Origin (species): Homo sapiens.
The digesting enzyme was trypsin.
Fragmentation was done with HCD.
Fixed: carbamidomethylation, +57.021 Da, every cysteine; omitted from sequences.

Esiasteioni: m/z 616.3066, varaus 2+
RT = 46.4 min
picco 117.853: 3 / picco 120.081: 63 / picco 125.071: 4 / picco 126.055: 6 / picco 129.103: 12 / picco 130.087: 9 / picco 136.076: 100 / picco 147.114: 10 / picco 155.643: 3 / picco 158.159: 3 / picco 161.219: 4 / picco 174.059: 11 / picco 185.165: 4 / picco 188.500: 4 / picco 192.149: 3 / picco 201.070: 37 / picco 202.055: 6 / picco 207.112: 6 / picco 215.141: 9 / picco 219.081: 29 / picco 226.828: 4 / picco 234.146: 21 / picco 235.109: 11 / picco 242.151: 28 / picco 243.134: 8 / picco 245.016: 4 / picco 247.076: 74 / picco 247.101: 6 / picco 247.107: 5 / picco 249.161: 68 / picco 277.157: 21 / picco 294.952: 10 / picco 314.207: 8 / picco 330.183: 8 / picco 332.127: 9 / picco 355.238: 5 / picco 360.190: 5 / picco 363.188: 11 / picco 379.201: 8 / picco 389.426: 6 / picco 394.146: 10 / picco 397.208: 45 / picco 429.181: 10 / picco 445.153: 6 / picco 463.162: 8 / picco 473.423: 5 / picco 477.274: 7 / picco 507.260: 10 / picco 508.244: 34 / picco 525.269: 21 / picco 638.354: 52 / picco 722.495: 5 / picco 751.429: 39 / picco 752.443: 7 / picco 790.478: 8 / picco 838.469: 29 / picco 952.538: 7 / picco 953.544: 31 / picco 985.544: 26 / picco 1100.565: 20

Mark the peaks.
147.114 y1 +K, 234.146 y2 +S, 397.208 y3 +Y, 525.269 y4 +Q, 638.354 y5 +I, 838.469 y7 +SI, 985.544 y8 +F, 1100.565 y9 +D, 247.076 b2 +MD, 394.146 b3 +F, 129.103 y1-H2O, 130.087 y1-NH3, 379.201 y3-H2O, 507.260 y4-H2O, 508.244 y4-NH3, 463.162 b4-H2O, 219.081 a2, 207.112 int(FS-CO), 235.109 int(FS), 242.151 int(IQ), 314.207 int(SII), 355.238 int(IIQ), 120.081 imm. F, 136.076 imm. Y

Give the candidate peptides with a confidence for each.
MDFSIIQYSK
Confidence: 0.99

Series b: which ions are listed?
b2 and b3.

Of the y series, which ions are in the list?
y1, y2, y3, y4, y5, y7, y8 and y9.

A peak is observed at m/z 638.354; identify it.
The ion y5 accounts for m/z 638.354: the last 5 residues (IQYSK), charge 1+.